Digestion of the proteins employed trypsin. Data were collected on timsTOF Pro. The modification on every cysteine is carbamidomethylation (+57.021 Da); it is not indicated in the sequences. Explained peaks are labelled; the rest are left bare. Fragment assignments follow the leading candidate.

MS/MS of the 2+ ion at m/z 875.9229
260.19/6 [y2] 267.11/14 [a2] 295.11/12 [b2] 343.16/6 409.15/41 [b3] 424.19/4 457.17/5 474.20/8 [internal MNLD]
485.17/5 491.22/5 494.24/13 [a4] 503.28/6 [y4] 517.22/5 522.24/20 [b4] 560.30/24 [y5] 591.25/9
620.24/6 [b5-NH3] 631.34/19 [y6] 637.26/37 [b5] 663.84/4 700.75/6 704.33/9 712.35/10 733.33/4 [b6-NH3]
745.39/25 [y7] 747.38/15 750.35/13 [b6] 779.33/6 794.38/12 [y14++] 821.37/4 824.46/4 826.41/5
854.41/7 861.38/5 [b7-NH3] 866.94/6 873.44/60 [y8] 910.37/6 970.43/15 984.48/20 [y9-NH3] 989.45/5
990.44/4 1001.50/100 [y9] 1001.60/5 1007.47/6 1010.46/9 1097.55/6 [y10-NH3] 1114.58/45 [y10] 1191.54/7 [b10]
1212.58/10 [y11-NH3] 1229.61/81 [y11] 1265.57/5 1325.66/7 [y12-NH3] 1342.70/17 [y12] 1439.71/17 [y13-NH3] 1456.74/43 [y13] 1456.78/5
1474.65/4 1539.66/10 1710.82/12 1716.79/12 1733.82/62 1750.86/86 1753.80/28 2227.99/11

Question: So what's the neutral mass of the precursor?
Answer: 1749.831 Da, from (m/z − 1.00728) × 2.

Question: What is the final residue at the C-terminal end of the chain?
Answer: Lysine, symbol K.

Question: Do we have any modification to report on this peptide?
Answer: Nope.

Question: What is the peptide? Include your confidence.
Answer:
1) YMNLDLQQNAGQDLK [very high]